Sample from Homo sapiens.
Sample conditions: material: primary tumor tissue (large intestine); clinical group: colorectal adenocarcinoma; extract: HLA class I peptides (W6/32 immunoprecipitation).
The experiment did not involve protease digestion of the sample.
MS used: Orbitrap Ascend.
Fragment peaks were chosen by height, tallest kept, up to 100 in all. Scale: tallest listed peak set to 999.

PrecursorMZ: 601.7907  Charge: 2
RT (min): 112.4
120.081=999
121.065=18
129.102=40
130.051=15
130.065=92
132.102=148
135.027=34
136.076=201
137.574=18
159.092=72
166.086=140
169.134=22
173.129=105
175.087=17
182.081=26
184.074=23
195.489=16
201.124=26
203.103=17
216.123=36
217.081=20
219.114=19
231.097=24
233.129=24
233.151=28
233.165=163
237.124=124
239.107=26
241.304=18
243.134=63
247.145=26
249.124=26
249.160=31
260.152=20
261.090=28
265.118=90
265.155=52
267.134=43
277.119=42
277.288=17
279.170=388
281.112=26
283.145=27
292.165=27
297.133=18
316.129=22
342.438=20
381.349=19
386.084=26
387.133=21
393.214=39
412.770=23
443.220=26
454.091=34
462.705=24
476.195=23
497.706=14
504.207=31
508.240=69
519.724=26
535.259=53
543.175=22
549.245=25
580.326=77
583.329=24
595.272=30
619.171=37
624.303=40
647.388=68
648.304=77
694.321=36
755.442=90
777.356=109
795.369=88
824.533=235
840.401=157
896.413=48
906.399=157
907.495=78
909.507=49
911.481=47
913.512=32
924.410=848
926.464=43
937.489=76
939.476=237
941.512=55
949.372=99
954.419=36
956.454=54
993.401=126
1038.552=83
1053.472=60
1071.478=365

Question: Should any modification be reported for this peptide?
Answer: Nope.

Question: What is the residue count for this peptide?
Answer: Residue count: 9.

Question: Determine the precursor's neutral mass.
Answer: The m/z less the proton mass (1.00728), all multiplied by 2, is 1201.567 Da.

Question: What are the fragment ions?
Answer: 132.102 = y1 +L; 279.170 = y2 +F; 292.165 = b2 +KY; 393.214 = b3 +T; 508.240 = b4 +D; 694.321 = b5 +W; 795.369 = b6 +T; 924.410 = b7 +E; 462.705 = b7++; 1071.478 = b8 +F; 777.356 = b6-H2O; 906.399 = b7-H2O; 1053.472 = b8-H2O; 896.413 = a7; 203.103 = int(TE-CO); 217.081 = int(TD); 231.097 = int(TE); 237.124 = int(YT-CO); 249.124 = int(EF-CO); 265.118 = int(YT); 277.119 = int(EF); 504.207 = int(TDWT); 120.081 = imm F; 136.076 = imm Y; 159.092 = imm W

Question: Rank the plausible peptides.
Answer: {"KYTDWTEFL": "99%"}

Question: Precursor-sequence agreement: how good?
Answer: The mass error is +1.1 ppm, as the calculated m/z is 601.7900.